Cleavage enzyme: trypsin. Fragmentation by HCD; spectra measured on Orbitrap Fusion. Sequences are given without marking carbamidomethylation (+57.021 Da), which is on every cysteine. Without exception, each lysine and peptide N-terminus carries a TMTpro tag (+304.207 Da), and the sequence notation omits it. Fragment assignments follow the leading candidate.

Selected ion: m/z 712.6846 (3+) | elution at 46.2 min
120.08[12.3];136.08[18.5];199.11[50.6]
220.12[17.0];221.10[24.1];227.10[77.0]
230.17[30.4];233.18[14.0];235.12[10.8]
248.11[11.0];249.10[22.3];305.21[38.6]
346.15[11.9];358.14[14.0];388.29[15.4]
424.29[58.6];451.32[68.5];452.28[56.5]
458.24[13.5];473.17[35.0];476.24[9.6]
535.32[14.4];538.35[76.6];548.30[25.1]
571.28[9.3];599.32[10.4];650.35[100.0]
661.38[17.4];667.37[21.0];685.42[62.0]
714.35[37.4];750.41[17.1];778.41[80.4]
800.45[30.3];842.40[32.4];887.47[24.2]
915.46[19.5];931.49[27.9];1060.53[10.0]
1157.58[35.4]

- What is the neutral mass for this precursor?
  2135.032 Da, found by subtracting 1.00728 from the m/z and multiplying the difference by 3.

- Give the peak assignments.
  451.32: y1 +K
538.35: y2 +S
685.42: y3 +F
800.45: y4 +D
931.49: y5 +M
1060.53: y6 +E
1157.58: y7 +P
452.28: b1 +F
599.32: b2 +M[Oxidation]
714.35: b3 +D
842.40: b4 +Q
535.32: b2-64
650.35: b3-64
778.41: b4-64
915.46: b5-64
424.29: a1
199.11: internal-PE-28
227.10: internal-PE
235.12: internal-HP
358.14: internal-PEM
473.17: internal-PEMD
120.08: Imm-F
305.21: cleaved tag

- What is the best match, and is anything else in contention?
  FM[Oxidation]DQHPEMDFSK
Certainty: firm, 99%